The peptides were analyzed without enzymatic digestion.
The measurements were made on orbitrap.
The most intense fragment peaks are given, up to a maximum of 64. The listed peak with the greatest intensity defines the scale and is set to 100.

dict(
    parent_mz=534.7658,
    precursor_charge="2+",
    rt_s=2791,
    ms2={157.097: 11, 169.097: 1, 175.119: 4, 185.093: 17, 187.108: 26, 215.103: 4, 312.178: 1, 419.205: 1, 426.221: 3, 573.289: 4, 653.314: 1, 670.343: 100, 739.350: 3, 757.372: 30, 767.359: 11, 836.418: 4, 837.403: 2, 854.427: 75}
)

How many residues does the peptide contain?
A total of 9 residues.

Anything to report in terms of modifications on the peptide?
No modifications to list.

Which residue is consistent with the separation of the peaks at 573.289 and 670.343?
The spacing comes out at 97.054. That corresponds to proline (P), residue mass 97.053.

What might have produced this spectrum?
DVPSPFNHR (very high, 99%)

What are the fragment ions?
y5 (670.343); y7 (854.427); y6 (757.372); a2 (187.108); internal PS (185.093); internal PS-28 (157.097); b2 (215.103); y1 (175.119); y4 (573.289); y7-18 (836.418); y3 (426.221); y7-17 (837.403); y5-17 (653.314); y7-17^2 (419.205); y2 (312.178)

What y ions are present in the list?
y1, y2, y3, y4, y5, y6 and y7.